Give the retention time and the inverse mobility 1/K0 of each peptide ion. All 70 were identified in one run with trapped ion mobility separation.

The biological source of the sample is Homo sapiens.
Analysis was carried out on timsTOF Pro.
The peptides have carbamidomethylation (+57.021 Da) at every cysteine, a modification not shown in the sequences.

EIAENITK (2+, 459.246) RT 26.5 min; 1/K0 = 0.792
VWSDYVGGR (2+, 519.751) RT 41.4 min; 1/K0 = 0.855
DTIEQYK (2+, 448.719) RT 24.3 min; 1/K0 = 0.796
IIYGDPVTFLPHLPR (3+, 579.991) RT 81.5 min; 1/K0 = 0.882
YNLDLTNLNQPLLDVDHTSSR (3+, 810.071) RT 78.3 min; 1/K0 = 0.964
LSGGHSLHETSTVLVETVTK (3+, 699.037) RT 46.4 min; 1/K0 = 0.896
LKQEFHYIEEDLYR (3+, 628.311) RT 52.5 min; 1/K0 = 0.862
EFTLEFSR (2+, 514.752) RT 58.5 min; 1/K0 = 0.874
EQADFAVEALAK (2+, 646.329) RT 56.6 min; 1/K0 = 0.967
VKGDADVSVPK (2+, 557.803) RT 22.9 min; 1/K0 = 0.898
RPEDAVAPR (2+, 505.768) RT 15.4 min; 1/K0 = 0.855
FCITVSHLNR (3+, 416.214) RT 42.7 min; 1/K0 = 0.790
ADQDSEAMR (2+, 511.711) RT 9.1 min; 1/K0 = 0.820
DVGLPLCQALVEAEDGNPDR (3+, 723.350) RT 86.3 min; 1/K0 = 0.943
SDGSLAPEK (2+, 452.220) RT 15.8 min; 1/K0 = 0.791
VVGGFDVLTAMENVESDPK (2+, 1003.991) RT 88.9 min; 1/K0 = 1.204
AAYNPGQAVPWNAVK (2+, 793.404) RT 57.5 min; 1/K0 = 1.053
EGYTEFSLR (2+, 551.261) RT 49.5 min; 1/K0 = 0.875
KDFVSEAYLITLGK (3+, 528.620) RT 72.9 min; 1/K0 = 0.832
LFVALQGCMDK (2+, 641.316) RT 58.3 min; 1/K0 = 0.956
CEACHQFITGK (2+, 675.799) RT 23.8 min; 1/K0 = 0.942
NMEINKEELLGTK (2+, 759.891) RT 44.7 min; 1/K0 = 1.057
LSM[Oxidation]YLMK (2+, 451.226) RT 36.5 min; 1/K0 = 0.807
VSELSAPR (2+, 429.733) RT 25.0 min; 1/K0 = 0.792
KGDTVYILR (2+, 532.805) RT 33.8 min; 1/K0 = 0.850
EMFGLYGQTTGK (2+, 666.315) RT 53.4 min; 1/K0 = 0.961
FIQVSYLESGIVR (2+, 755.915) RT 75.0 min; 1/K0 = 1.025
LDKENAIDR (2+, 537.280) RT 18.6 min; 1/K0 = 0.881
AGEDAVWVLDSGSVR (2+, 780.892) RT 66.1 min; 1/K0 = 1.038
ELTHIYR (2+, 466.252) RT 24.0 min; 1/K0 = 0.840
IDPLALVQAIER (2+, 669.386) RT 97.0 min; 1/K0 = 0.962
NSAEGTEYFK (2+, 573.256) RT 30.2 min; 1/K0 = 0.872
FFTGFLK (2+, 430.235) RT 63.8 min; 1/K0 = 0.783
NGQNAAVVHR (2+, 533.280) RT 1.4 min; 1/K0 = 0.860
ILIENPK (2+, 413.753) RT 32.2 min; 1/K0 = 0.801
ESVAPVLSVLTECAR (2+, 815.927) RT 79.8 min; 1/K0 = 1.074
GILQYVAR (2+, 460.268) RT 51.4 min; 1/K0 = 0.830
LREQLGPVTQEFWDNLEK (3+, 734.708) RT 76.7 min; 1/K0 = 0.931
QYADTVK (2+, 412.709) RT 14.5 min; 1/K0 = 0.779
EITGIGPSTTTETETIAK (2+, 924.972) RT 50.8 min; 1/K0 = 1.134
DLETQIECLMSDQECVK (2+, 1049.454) RT 90.8 min; 1/K0 = 1.193
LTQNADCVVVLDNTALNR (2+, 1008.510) RT 61.6 min; 1/K0 = 1.159
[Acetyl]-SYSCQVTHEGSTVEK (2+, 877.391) RT 30.3 min; 1/K0 = 1.081
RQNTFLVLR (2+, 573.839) RT 42.0 min; 1/K0 = 0.914
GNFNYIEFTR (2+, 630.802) RT 59.3 min; 1/K0 = 0.940
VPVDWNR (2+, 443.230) RT 33.9 min; 1/K0 = 0.791
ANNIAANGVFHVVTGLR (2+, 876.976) RT 65.1 min; 1/K0 = 1.166
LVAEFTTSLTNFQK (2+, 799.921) RT 70.4 min; 1/K0 = 1.052
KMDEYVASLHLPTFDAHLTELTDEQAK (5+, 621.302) RT 78.9 min; 1/K0 = 0.875
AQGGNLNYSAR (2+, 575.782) RT 22.0 min; 1/K0 = 0.886
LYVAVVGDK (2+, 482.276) RT 43.7 min; 1/K0 = 0.850
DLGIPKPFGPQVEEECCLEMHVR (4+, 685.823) RT 72.0 min; 1/K0 = 0.894
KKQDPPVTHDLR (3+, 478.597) RT 13.1 min; 1/K0 = 0.765
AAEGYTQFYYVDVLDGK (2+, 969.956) RT 80.1 min; 1/K0 = 1.152
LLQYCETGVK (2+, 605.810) RT 38.3 min; 1/K0 = 0.905
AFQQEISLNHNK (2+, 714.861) RT 33.4 min; 1/K0 = 1.006
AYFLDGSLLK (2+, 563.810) RT 71.7 min; 1/K0 = 0.918
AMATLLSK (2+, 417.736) RT 37.2 min; 1/K0 = 0.785
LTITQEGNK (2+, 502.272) RT 23.6 min; 1/K0 = 0.817
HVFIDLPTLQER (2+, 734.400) RT 65.3 min; 1/K0 = 1.025
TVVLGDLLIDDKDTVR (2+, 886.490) RT 71.0 min; 1/K0 = 1.185
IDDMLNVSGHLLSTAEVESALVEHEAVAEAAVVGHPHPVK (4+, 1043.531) RT 101.3 min; 1/K0 = 1.247
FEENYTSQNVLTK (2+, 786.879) RT 45.5 min; 1/K0 = 1.047
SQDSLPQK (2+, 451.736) RT 14.7 min; 1/K0 = 0.783
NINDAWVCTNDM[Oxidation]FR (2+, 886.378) RT 59.7 min; 1/K0 = 1.065
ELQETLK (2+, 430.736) RT 25.6 min; 1/K0 = 0.800
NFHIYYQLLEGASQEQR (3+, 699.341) RT 68.8 min; 1/K0 = 0.957
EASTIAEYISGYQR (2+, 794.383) RT 62.1 min; 1/K0 = 1.043
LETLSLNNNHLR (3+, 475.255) RT 41.7 min; 1/K0 = 0.781
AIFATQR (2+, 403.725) RT 27.3 min; 1/K0 = 0.765